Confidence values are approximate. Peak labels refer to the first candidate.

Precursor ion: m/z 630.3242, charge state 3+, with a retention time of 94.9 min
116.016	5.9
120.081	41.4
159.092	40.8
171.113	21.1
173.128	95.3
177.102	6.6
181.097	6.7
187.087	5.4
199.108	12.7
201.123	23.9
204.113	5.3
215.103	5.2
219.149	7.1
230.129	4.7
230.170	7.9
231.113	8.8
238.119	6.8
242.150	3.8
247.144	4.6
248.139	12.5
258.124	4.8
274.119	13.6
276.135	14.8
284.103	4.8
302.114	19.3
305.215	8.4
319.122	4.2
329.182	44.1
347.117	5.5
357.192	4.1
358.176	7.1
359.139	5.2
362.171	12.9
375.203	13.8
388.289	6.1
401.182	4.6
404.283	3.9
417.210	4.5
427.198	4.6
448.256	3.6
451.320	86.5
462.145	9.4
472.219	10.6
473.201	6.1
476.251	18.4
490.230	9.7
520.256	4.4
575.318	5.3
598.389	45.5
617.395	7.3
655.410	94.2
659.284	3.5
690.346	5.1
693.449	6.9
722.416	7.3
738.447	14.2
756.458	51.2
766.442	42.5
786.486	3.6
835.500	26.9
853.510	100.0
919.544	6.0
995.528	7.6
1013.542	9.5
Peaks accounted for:
451.320 y(1) +K[TMTpro]
598.389 y(2) +F
655.410 y(3) +G
756.458 y(4) +T
853.510 y(5) +P
1013.542 y(6) +C[Carbamidomethyl]
201.123 b(2) +SI
329.182 b(3) +Q
476.251 b(4) +F
575.318 b(5) +V
690.346 b(6) +D
738.447 y(4)-H2O
835.500 y(5)-H2O
995.528 y(6)-H2O
173.128 a(2)
448.256 a(4)
171.113 int. PT-CO
181.097 int. PT-H2O
199.108 int. PT
215.103 int. VD
219.149 int. FV-CO
242.150 int. IQ
247.144 int. FV
248.139 int. QF-CO
274.119 int. DW-CO
276.135 int. QF
302.114 int. DW
319.122 int. WC[Carbamidomethyl]-CO
347.117 int. WC[Carbamidomethyl]
359.139 int. C[Carbamidomethyl]PT
362.171 int. FVD
375.203 int. QFV
401.182 int. VDW
462.145 int. DWC[Carbamidomethyl]
490.230 int. QFVD
120.081 immonium F
159.092 immonium W
305.215 tag ion
Match: SIQFVDWC[Carbamidomethyl]PTGFK[TMTpro]
Confidence in the match: secure, 99%
Other possibilities: none
Modifications: carbamidomethylation on C8 and a TMTpro tag on K13; Molecular formula: C82[13C]7H130N18[15N]2O23S; Calculated monoisotopic mass: 1887.9514 Da; Precursor mass error: -0.3 ppm; Share of listed intensity explained: 83%; Stretches of unproven order: S1-I2

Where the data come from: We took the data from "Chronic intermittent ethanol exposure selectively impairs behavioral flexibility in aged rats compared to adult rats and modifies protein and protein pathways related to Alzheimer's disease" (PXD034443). Organism: Rattus norvegicus. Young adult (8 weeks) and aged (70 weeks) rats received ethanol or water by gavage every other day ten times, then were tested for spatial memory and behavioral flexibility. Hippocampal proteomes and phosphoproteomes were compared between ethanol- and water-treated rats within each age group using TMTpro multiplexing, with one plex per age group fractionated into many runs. Sample details: material: hippocampus; time: young adult (8 weeks old at start); tmt mix: ethanol gavage and water gavage rats; fraction: 9. Digest: trypsin. Instrument = Q Exactive HF.